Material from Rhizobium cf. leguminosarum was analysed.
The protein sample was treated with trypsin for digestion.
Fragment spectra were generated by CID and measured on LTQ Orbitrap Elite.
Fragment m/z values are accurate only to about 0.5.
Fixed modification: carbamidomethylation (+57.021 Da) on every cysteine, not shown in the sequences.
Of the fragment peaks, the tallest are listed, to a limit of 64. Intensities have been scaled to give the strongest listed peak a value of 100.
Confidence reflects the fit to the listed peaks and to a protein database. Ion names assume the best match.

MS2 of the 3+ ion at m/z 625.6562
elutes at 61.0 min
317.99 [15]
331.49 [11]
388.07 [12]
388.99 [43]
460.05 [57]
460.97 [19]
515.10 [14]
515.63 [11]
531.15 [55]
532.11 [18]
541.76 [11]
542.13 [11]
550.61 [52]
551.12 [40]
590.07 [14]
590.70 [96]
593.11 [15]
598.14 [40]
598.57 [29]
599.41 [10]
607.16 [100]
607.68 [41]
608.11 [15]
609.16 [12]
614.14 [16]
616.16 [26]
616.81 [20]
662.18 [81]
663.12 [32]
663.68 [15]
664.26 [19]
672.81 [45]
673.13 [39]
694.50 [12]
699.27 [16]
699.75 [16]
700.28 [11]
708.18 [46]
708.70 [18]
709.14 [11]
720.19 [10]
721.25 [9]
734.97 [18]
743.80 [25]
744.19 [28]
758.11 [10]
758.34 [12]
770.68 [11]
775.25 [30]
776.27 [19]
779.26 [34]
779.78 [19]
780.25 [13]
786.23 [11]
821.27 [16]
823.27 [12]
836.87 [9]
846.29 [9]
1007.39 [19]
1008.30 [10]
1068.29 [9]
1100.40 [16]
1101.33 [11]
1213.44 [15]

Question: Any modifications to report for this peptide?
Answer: Negative.

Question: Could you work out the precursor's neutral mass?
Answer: 1873.947 Da = 3 × (m/z − 1.00728).

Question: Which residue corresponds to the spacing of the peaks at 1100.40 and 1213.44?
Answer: Here the gap is 113.04, a match for leucine or isoleucine (L/I) with its residue mass of 113.08.

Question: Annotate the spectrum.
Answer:
317.99	y3 +NGK
388.99	y4 +A
460.05	y5 +A
531.15	y6 +A
662.18	y7 +M
331.49	y7++
775.25	y8 +I
846.29	y9 +A
388.07	b4
786.23	b8
515.10	b10++ +NE
1100.40	b11 +A
550.61	b11++
1213.44	b12 +I
607.16	b12++
672.81	b13++ +M
708.18	b14++ +A
743.80	b15++ +A
779.26	b16++ +A
541.76	b11-H2O++
598.14	b12-H2O++
663.68	b13-H2O++
699.27	b14-H2O++
460.97	y5 M+1
532.11	y6 M+1
663.12	y7 M+1
776.27	y8 M+1
1101.33	b11 M+1

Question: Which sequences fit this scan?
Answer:
- KATSVGEINEAIMAAANGK (high)

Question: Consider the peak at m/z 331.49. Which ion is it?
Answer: The peak at m/z 331.49 is the ion y7++, which here means the last 7 residues (MAAANGK), charge 2+.